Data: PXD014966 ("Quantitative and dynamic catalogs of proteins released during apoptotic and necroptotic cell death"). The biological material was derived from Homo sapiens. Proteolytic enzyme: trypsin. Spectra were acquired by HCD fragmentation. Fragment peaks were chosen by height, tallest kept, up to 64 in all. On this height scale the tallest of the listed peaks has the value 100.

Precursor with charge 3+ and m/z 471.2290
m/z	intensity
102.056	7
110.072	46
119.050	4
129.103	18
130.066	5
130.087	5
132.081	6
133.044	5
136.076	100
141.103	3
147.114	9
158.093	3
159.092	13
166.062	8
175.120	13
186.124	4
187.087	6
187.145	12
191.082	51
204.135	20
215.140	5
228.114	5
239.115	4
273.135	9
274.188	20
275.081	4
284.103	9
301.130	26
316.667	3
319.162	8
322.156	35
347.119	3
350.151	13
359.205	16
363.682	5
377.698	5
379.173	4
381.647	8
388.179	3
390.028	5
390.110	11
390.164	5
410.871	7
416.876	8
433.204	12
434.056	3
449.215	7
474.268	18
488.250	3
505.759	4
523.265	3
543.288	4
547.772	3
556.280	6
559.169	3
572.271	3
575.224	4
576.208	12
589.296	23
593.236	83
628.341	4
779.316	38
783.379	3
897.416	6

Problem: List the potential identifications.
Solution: YHTINGHN(deam)AEVR
Chance of being right: 99%

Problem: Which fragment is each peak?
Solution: y1 at 175.120, y2 at 274.188, y4 at 474.268, y5 at 589.296, y6++ at 363.682, y7 at 783.379, y8 at 897.416, y8++ at 449.215, y9++ at 505.759, y10++ at 556.280, y11+++ at 416.876, b2 at 301.130, y1-NH3 at 158.093, y5-NH3 at 572.271, y10-NH3++ at 547.772, a2 at 273.135, imm. E at 102.056, imm. H at 110.072, imm. Y at 136.076